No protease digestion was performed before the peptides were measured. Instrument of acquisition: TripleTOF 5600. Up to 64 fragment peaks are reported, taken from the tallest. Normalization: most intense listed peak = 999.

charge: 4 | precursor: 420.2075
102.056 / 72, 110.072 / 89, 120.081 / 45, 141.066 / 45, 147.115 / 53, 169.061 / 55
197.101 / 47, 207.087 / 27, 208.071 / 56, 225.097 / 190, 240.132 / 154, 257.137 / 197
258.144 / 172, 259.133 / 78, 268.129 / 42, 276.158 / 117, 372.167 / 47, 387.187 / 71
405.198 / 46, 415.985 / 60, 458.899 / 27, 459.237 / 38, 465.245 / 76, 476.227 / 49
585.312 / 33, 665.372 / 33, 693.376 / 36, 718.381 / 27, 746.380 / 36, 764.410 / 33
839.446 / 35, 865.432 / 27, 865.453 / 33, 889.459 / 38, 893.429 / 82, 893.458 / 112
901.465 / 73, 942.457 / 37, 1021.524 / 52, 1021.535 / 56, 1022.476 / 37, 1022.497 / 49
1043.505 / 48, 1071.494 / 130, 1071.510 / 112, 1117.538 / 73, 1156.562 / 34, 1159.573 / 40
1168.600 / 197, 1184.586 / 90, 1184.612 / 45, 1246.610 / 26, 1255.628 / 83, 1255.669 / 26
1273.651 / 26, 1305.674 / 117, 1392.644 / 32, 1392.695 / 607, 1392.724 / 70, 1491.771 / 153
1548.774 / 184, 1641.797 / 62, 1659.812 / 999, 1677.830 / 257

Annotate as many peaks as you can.
147.115 (y1), 276.158 (y2), 405.198 (y3), 476.227 (y4), 1021.535 (y8), 1168.600 (y9), 1305.674 (y10), 1392.695 (y11), 1491.771 (y12), 746.380 (y12++), 1548.774 (y13), 1273.651 (b11), 259.133 (y2-NH3), 387.187 (y3-H2O), 169.061 (b2-H2O), 268.129 (b3-H2O), 942.457 (b8-H2O), 1071.494 (b9-H2O), 1184.586 (b10-H2O), 1255.628 (b11-H2O), 102.056 (a1), 258.144 (a3), 1677.830 (precursor), 207.087 (internal SH-H2O), 225.097 (internal SH), 372.167 (internal SHF), 110.072 (imm H), 120.081 (imm F)

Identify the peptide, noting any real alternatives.
  EGVSHFFRELAEEK: confident

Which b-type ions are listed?
b11.

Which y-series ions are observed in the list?
y1, y2, y3, y4, y8, y9, y10, y11, y12 and y13.